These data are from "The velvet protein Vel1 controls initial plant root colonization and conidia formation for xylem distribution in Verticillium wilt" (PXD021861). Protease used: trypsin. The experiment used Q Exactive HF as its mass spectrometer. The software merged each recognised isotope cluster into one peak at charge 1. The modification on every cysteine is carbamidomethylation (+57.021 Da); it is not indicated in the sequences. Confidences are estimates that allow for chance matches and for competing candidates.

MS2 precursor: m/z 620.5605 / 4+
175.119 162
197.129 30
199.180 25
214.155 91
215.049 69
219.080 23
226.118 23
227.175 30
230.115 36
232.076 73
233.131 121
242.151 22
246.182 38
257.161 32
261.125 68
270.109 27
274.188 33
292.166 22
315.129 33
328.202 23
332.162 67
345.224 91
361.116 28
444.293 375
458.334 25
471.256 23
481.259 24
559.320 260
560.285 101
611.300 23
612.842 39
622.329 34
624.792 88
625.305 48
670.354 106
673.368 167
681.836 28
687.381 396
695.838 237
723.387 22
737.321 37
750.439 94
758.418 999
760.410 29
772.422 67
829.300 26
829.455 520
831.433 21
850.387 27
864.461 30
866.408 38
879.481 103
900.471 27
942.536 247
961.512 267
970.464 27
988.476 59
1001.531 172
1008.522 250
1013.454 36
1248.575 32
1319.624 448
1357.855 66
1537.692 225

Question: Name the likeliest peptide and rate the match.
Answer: VKADRDESSPYAAM(ox)LAAQDVAVR
Match confidence: 99%
Also possible: none in contention

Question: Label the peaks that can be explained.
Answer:
y1: 175.119
int. AM(ox): 219.080
y2-NH3: 257.161
int. PY: 261.125
y2: 274.188
int. AQD: 315.129
y3-NH3: 328.202
int. PYA: 332.162
y3: 345.224
y4: 444.293
y5: 559.320
b11²⁺: 624.792
y6-NH3: 670.354
y6: 687.381
b13²⁺: 695.838
y7: 758.418
y8: 829.455
y9: 942.536
b9-H2O: 970.464
b9: 988.476
b11: 1248.575
b12: 1319.624
b14: 1537.692

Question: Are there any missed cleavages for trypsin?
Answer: 2 found, after K2 and R5.

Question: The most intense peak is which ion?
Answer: The ion y7 accounts for m/z 758.418: the last 7 residues (AQDVAVR), charge 1+.

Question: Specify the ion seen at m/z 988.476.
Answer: m/z 988.476 is identified as b9, representing the first 9 residues (VKADRDESS), charge 1+.

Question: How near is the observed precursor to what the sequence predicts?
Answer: The deviation from the calculated m/z of 620.5616 is -1.8 ppm.